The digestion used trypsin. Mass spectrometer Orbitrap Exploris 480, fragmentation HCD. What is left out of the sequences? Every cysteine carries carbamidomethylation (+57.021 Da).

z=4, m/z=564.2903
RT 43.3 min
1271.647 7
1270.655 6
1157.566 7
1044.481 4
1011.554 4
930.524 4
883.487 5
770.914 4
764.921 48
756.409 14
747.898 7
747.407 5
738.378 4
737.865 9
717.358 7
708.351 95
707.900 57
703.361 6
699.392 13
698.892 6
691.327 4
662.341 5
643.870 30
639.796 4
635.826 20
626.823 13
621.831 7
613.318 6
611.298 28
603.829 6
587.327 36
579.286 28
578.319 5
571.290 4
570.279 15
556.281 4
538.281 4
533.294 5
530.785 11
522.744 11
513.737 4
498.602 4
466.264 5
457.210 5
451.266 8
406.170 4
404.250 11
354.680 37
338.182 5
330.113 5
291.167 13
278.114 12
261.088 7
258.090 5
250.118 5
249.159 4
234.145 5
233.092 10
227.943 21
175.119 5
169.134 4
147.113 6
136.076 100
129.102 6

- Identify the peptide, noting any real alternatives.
  EAM[Oxidation]KGPREEIIYLPCIYR - 99%

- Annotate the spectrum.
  {"imm. Y": 136.076, "y1": 175.119, "internal PC": 258.090, "b3-H2O": 330.113, "y2": 338.182, "y5^2": 354.680, "y3": 451.266, "b9-H2O^2": 513.737, "b9^2": 522.744, "b10-H2O^2": 570.279, "b10^2": 579.286, "y4": 611.298, "b11-H2O^2": 626.823, "b11^2": 635.826, "y5-NH3": 691.327, "y5": 708.351, "b12^2": 717.358, "b9": 1044.481, "b10": 1157.566, "b11": 1270.655}
Further peaks fit a co-eluting peptide: YNQILRIEEELGSK, 3+, precursor 564.64. Ions: y1 147.113, y2 234.145, b2 278.114, y3 291.167, y4 404.250, b3 406.170, y5 533.294, y6 662.341